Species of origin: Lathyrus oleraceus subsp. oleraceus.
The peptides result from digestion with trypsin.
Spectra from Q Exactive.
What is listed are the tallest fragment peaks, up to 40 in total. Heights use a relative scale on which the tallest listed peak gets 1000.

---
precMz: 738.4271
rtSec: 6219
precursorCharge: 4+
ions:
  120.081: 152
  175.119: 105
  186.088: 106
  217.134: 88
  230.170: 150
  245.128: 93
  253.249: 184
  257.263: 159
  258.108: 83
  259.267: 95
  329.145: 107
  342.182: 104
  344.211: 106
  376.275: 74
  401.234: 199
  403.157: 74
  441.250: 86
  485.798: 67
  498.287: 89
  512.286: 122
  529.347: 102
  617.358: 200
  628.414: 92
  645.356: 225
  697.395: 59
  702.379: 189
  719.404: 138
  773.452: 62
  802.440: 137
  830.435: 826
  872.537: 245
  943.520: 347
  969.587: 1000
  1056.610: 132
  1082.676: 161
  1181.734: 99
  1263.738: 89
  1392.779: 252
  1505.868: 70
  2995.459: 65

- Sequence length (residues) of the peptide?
  It contains 26 residues.

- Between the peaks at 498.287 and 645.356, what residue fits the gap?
  Peak-to-peak difference 147.069; matches phenylalanine (F), residue mass 147.068.

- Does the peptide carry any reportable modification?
  Yes; a TMT 6/10/11-plex tag on the N-terminus.

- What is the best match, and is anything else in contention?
  [TMT6plex]-NGPFGQIINSAQEAIVLPPFVAIAVR 99%

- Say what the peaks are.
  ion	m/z
imm. F	120.08
y1	175.12
GQ internal	186.09
PF-CO internal	217.13
tag ion	230.17
PF internal	245.13
QE internal	258.11
AQE internal	329.15
PPF internal	342.18
b1	344.21
b2	401.23
PPFV internal	441.25
b3	498.29
PPFVA internal	512.29
y5	529.35
a4	617.36
y6	628.41
b4	645.36
b5	702.38
a6	802.44
b6	830.44
y8	872.54
b7	943.52
y9	969.59
b8	1056.61
y10	1082.68
y11	1181.73

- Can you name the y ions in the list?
  y1, y5, y6, y8, y9, y10 and y11.

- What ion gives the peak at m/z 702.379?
  The m/z 702.379 peak is b5, meaning the first 5 residues (NGPFG), charge 1+.